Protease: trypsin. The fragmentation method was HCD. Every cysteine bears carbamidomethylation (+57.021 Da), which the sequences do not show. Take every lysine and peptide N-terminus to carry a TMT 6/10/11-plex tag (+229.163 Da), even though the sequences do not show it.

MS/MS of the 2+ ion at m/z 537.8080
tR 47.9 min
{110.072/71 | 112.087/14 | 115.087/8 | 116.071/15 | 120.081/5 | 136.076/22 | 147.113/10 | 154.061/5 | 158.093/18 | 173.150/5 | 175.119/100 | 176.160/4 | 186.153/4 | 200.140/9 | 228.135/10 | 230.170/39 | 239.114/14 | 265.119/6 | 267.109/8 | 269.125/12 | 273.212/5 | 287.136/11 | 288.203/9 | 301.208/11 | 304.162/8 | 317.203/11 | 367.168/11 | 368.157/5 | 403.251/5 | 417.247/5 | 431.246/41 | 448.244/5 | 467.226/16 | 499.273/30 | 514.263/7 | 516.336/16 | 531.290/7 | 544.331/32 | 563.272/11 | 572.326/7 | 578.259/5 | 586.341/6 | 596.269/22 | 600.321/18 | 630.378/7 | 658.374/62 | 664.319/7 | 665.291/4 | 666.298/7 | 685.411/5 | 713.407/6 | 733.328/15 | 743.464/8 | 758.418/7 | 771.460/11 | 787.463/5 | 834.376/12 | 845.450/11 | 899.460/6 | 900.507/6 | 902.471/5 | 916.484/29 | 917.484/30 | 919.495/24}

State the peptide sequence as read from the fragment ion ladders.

The precursor at m/z 537.8080, charge 2+, has a neutral mass of 1073.601 Da.

Take water plus a proton (19.018) as the start and read the y series from the C-terminus:
y1 175.119: +156.101 = R
y2 304.162: +129.043 = E
y3 417.247: +113.085 = L/I
y4 531.290: +114.043 = N
y6 758.418: +227.128 = a mass that would fit A + R, or L/I + N, or Q + V
Interval from the last y ion to the full peptide (MH+): 316.19 = S with the terminal +229.16

With a proton (1.007) as the starting point, the b ladder from the N-terminus reads:
b1 317.203: +316.196 = S with the terminal +229.16
b2 431.246: +114.043 = N
b3 544.331: +113.085 = L/I
b4 658.374: +114.043 = N
b5 771.460: +113.086 = L/I
b6 900.507: +129.047 = E
Going from the last b ion to the whole peptide (MH+ minus water): 156.09 = R

The assignment is SNINIER, and calculation gives its mass as 1073.603 Da. The masses do not tell L from I, so that choice is not read from the ladders.

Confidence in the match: 0.99
Peak identities: 112.087 imm(R-NH3) | 158.093 y1-NH3 | 175.119 y1 | 230.170 whole tag | 287.136 y2-NH3 | 304.162 y2 | 317.203 b1 | 403.251 a2 | 417.247 y3 | 431.246 b2 | 514.263 y4-NH3 | 516.336 a3 | 531.290 y4 | 544.331 b3 | 630.378 a4 | 658.374 b4 | 743.464 a5 | 758.418 y6 | 771.460 b5 | 900.507 b6